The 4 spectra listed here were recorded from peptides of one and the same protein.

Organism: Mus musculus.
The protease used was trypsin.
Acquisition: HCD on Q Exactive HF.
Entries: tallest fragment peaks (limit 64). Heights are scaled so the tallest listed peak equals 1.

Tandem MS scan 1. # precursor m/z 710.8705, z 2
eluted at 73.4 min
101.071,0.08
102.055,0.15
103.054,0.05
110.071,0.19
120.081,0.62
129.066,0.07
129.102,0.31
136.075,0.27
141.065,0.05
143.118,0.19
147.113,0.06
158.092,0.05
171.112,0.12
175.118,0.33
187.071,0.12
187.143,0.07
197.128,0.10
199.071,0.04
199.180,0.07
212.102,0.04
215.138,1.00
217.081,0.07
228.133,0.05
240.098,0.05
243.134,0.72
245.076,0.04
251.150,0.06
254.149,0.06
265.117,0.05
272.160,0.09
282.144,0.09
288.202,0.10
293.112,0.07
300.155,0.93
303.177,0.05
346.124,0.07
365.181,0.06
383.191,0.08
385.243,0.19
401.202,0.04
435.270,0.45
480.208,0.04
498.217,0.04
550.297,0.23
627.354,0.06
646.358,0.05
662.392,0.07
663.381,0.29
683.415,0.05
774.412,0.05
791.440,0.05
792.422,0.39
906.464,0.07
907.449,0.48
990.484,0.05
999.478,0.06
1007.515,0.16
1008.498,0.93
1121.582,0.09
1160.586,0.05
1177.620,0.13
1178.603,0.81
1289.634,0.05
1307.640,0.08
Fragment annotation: {"a2": 215.138, "y8": 1008.498, "b3": 300.155, "y10": 1178.603, "b2": 243.134, "imm. F": 120.081, "y7": 907.449, "y3": 435.270, "y6": 792.422, "y1": 175.118, "y5": 663.381, "y4": 550.297, "internal GL-CO": 143.118, "imm. E": 102.055, "internal EG": 187.071, "internal GL": 171.112, "y2": 288.202, "a3": 272.160, "y9": 1121.582, "b3-H2O": 282.144, "y11": 1307.640, "internal TD": 217.081, "internal TDE": 346.124, "y6-H2O": 774.412, "y1-NH3": 158.092, "y10-H2O": 1160.586, "y11-H2O": 1289.634, "y5-NH3": 646.358, "y8-H2O": 990.484, "internal EGLT": 401.202, "internal DE": 245.076, "internal TD-H2O": 199.071}
Candidates, best first:
1. LEGLTDEIN[+0.9840]FLR - confident

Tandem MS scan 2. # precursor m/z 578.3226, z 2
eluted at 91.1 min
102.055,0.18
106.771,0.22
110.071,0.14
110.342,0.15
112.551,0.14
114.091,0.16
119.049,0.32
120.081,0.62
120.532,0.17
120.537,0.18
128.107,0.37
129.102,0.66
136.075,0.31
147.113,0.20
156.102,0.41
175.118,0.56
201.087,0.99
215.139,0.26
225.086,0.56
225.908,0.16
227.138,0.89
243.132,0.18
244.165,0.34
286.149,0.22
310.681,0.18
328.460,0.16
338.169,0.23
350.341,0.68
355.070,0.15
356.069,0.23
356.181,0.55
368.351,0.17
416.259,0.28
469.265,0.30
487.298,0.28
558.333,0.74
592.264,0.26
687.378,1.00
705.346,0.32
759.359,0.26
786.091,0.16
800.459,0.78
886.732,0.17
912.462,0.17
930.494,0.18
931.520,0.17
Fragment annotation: {"y6": 687.378, "internal AE": 201.087, "b2": 227.138, "y7": 800.459, "y5": 558.333, "y1": 175.118, "b3": 356.181, "b1": 156.102, "a1": 128.107, "b4": 469.265, "y3": 416.259, "y4": 487.298, "internal EL-CO": 215.139, "b3-H2O": 338.169, "y2-NH3": 286.149, "internal EL": 243.132, "imm. E": 102.055}
Candidates, best first:
1. [+42.0106]-LAELEAALQR - fairly confident

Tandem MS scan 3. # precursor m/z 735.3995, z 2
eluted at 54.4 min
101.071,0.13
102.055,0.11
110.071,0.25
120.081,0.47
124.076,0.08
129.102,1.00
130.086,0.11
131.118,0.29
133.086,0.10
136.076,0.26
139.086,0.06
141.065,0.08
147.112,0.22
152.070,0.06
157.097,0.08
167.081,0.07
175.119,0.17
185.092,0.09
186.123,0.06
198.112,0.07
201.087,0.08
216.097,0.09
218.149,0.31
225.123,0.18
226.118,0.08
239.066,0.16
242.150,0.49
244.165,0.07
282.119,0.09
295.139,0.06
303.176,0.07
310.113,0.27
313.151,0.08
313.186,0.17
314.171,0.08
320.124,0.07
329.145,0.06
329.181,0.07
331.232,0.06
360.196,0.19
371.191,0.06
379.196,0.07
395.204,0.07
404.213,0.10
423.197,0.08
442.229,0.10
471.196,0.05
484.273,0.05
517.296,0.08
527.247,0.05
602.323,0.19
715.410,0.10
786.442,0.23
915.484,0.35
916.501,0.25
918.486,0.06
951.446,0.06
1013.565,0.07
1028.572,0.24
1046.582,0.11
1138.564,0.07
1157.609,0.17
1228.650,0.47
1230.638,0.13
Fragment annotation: {"b2": 242.150, "y10": 1228.650, "y7": 915.484, "y8": 1028.572, "y6": 786.442, "y3": 360.196, "y4": 602.323, "b2-NH3": 225.123, "y9": 1157.609, "y1": 175.119, "b3": 313.186, "imm. Q": 101.071, "imm. E": 102.055, "y5": 715.410, "b4": 442.229, "internal AEI": 314.171, "y2": 303.176, "internal QAE": 329.145, "internal ALK[+114.0317]G": 484.273}
Candidates, best first:
1. LQAEIEALK[+114.0317]GQR - fairly confident

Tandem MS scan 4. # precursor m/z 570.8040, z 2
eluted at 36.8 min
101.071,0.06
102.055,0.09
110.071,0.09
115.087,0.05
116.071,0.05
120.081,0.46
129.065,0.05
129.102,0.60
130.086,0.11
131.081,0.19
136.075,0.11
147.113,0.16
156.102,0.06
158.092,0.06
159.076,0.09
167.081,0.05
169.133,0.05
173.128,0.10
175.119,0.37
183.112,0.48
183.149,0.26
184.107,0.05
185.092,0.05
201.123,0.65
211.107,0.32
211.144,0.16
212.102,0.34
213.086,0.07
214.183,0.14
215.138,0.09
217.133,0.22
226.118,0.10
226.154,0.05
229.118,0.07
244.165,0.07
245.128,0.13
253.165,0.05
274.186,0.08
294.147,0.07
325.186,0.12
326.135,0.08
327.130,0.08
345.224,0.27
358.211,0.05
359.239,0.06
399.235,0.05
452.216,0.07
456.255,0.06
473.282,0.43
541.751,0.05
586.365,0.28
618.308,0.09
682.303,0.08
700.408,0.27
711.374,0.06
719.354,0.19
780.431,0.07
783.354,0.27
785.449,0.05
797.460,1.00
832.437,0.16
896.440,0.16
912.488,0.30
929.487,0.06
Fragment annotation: {"y7": 797.460, "a2": 201.123, "y4": 473.282, "y1": 175.119, "internal PN": 212.102, "b2-H2O": 211.107, "y8": 912.488, "y5": 586.365, "y6": 700.408, "y3": 345.224, "internal PNI": 325.186, "a1": 102.055, "b3-H2O": 326.135, "internal DPN": 327.130, "y2": 274.186, "b2": 229.118, "y7-NH3": 780.431, "internal DP": 213.086, "imm. Q": 101.071, "y1-NH3": 158.092, "y4-NH3": 456.255, "y7^2": 399.235, "internal DP-CO": 185.092, "internal PN-CO": 184.107}
Candidates, best first:
1. EVDPNIQAVR - confident

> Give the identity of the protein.
Keratin, type II cytoskeletal 8 (Krt8, P11679).

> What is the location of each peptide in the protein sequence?
EVDPNIQAVR (85-94), LEGLTDEINFLR (220-231), LQAEIEALKGQR (323-334), LAELEAALQR (359-368).

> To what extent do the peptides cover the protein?
Coverage: 44 of 490 residues, 9%.